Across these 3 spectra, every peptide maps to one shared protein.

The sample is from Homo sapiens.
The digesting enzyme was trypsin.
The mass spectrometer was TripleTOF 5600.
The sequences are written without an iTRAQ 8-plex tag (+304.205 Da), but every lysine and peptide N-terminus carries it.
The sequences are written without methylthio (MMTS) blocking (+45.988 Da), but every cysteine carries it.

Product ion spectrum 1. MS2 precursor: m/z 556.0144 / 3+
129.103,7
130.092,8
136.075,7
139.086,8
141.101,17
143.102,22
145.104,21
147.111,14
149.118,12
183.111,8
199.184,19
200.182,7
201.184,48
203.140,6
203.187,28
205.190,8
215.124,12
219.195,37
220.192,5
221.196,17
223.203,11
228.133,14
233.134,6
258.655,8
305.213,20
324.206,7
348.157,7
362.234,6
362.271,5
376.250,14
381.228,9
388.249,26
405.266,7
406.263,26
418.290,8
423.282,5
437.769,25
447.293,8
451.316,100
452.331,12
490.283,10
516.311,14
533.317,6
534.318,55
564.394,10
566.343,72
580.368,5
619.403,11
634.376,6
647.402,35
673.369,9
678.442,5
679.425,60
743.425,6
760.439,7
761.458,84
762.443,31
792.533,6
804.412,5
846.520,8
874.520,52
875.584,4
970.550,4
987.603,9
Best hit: TQLNLLLDK
Confidence: 99%
Peaks accounted for: 451.316 (y1), 566.343 (y2), 679.425 (y3), 406.263 (b1), 534.318 (b2), 647.402 (b3), 874.520 (b5), 987.603 (b6), 388.249 (y4-NH3++), 516.311 (b2-H2O), 743.425 (b4-H2O), 619.403 (a3), 228.133 (LN internal), 305.213 (tag ion)

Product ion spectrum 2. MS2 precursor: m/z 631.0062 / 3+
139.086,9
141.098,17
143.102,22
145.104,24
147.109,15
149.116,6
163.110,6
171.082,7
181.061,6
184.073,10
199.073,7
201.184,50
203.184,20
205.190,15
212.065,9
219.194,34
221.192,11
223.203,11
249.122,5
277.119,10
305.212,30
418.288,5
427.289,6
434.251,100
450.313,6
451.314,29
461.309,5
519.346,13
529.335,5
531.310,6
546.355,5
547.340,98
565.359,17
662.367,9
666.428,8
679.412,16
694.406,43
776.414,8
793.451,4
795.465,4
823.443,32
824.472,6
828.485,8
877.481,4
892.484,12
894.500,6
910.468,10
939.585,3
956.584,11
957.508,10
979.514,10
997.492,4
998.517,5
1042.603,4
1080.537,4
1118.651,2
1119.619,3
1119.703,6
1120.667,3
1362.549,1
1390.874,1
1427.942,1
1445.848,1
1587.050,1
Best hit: ELFESSTNNNK
Confidence: 99%
Peaks accounted for: 451.314 (y1), 565.359 (y2), 679.412 (y3), 793.451 (y4), 894.500 (y5), 434.251 (b1), 547.340 (b2), 694.406 (b3), 823.443 (b4), 910.468 (b5), 662.367 (y3-NH3), 776.414 (y4-NH3), 877.481 (y5-NH3), 529.335 (b2-H2O), 892.484 (b5-H2O), 979.514 (b6-H2O), 1080.537 (b7-H2O), 519.346 (a2), 249.122 (FE-CO internal), 277.119 (FE internal), 305.212 (tag ion)

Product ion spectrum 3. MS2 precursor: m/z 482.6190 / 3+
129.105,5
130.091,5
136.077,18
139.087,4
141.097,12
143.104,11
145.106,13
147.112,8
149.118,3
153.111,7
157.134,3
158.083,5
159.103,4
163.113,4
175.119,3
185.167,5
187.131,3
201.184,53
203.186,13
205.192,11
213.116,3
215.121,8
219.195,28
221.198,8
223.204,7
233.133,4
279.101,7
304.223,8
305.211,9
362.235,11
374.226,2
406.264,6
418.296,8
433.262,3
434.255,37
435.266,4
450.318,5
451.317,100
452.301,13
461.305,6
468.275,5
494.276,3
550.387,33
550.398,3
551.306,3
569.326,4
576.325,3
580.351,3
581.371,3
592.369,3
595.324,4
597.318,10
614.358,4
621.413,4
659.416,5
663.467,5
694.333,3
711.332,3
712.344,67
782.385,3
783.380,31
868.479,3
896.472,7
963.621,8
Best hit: EYDALVK
Confidence: 99%
Peaks accounted for: 451.317 (y1), 550.387 (y2), 663.467 (y3), 434.255 (b1), 597.318 (b2), 712.344 (b3), 783.380 (b4), 896.472 (b5), 694.333 (b3-H2O), 406.264 (a1), 569.326 (a2), 136.077 (immonium Y), 305.211 (tag ion)

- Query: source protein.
  Unconventional myosin-VI (MYO6, Q9UM54).

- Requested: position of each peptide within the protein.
  ELFESSTNNNK (619-629), TQLNLLLDK (649-657), EYDALVK (898-904).

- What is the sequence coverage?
  27 of the 1294 residues, or 2%.